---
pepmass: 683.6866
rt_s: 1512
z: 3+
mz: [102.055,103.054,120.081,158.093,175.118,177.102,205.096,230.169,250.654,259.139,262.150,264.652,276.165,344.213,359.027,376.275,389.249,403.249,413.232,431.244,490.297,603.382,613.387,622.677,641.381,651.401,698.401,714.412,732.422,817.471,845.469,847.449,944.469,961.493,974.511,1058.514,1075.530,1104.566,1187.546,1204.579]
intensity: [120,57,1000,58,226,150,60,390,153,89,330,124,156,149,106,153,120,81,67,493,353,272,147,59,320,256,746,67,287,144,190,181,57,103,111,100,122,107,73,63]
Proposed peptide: [TMT6plex]-NSPLGFENNDEITITR
P(correct): 99%
Other contenders: -
Modifications: a TMT 6/10/11-plex tag on the N-terminus | Formula: C85[13C]4H142N23[15N]O31 | Calculated mass: 2048.0377 Da | Backbone bonds with an ion: 14 of 15 | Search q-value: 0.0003 | Protein: Structural maintenance of chromosomes protein 2 (SMC2, Q90988) | Protein positions: 90-105 | Precursor neutral mass: 2048.038 Da | Order not fixed by the main ion series: P3-L4
Interpreted peaks: 175.118 is y1 | 276.165 is y2 | 389.249 is y3 | 490.297 is y4 | 603.382 is y5 | 732.422 is y6 | 847.449 is y7 | 961.493 is y8 | 1075.530 is y9 | 1204.579 is y10 | 344.213 is b1 | 431.244 is b2 | 641.381 is b4 | 698.401 is b5 | 845.469 is b6 | 974.511 is b7 | 158.093 is y1-NH3 | 259.139 is y2-NH3 | 714.412 is y6-H2O | 944.469 is y8-NH3 | 1058.514 is y9-NH3 | 1187.546 is y10-NH3 | 413.232 is b2-H2O | 403.249 is a2 | 613.387 is a4 | 817.471 is a6 | 177.102 is internal-GF-CO | 205.096 is internal-GF | 102.055 is E immonium | 120.081 is F immonium | 230.169 is whole tag

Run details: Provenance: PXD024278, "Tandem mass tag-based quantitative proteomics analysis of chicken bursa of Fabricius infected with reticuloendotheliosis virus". Species: Gallus gallus. Bursa ground in liquid nitrogen, TCA/acetone precipitation, SDS lysis, trypsin digestion, TMT labelling and pooling, high-pH reversed-phase fractionation into 6 fractions; nanoLC (EASY-nLC 1000) Q Exactive Plus DDA. Experimental condition: strain: specific-pathogen-free chicken; material: bursa of Fabricius; fraction: 5. Protein cleavage by trypsin. How were the spectra acquired? On Q Exactive Plus, using HCD.